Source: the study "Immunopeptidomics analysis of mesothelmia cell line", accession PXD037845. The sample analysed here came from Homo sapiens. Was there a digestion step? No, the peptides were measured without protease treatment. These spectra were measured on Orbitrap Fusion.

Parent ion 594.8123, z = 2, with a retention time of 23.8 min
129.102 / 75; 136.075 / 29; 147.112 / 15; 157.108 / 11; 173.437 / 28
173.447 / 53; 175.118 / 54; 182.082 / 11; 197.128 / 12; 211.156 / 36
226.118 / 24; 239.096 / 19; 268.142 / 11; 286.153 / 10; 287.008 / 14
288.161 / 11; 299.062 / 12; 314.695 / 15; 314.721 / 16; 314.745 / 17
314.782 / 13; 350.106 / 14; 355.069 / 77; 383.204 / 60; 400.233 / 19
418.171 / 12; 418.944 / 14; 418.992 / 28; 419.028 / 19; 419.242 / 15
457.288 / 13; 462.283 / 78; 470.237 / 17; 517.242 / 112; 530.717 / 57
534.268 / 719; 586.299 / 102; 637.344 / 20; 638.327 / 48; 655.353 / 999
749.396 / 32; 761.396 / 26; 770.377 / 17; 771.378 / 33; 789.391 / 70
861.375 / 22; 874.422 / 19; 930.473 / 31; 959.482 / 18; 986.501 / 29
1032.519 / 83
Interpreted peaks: 175.118 -> y1+ +R, 400.233 -> y3+ +PQ, 655.353 -> y6+ +PAS, 770.377 -> y7+ +D, 1032.519 -> y9+ +VY, 419.242 -> b3+ +RVY, 534.268 -> b4+ +D, 789.391 -> b7+ +PAS, 157.108 -> y1-H2O+, 286.153 -> y2-NH3+, 383.204 -> y3-NH3+, 470.237 -> y4-NH3+, 637.344 -> y6-H2O+, 638.327 -> y6-NH3+, 517.242 -> b4-NH3+, 771.378 -> b7-H2O+, 761.396 -> a7+, 586.299 -> prec-NH3++, 226.118 -> int(PQ), 136.075 -> imm Y
Proposed sequence: RVYDPASPQR
Assignment confidence: 99%
Could also be: none
Molecular formula: C51H81N17O16 | Calculated monoisotopic mass: 1187.6047 Da | Precursor error: +4.5 ppm | Protein: WD repeat-containing protein 74 (WDR74, Q6RFH5) | Position in protein: 208-217 | Protein's organism: Homo sapiens